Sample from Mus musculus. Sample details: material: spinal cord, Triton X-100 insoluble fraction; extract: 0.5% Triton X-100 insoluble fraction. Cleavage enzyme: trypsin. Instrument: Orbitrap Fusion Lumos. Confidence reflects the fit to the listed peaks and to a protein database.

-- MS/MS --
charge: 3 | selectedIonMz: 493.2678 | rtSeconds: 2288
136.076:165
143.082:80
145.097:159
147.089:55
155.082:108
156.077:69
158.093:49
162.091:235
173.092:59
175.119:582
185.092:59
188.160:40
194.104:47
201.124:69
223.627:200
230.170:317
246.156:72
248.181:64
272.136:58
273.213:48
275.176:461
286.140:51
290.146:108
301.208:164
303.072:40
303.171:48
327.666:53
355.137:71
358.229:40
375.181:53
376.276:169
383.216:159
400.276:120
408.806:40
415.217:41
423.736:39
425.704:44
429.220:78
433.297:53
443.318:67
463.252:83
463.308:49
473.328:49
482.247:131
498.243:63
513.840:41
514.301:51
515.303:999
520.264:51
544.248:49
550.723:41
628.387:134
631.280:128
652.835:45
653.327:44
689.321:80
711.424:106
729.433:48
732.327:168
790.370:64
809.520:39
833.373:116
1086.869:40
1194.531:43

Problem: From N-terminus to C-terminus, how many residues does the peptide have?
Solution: 11 amino acid residues.

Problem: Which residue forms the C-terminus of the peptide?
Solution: Arginine, written R.

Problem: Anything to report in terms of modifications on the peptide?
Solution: Yes. To be listed: a TMT 6/10/11-plex tag on the N-terminus.

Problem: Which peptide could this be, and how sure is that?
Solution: (+229.16)-AVDITTSDRDR
Conf.: 99%

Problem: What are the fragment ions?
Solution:
158.093: y1-NH3
175.119: y1
223.627: y3 2+
230.170: whole tag
272.136: y2-H2O
273.213: a1
290.146: y2
301.208: b1
375.181: y6 2+
400.276: b2
425.704: y7 2+
429.220: y3-NH3
482.247: y8 2+
515.303: b3
544.248: y4-NH3
628.387: b4
631.280: y5-NH3
711.424: b5-H2O
729.433: b5
732.327: y6-NH3
833.373: y7-NH3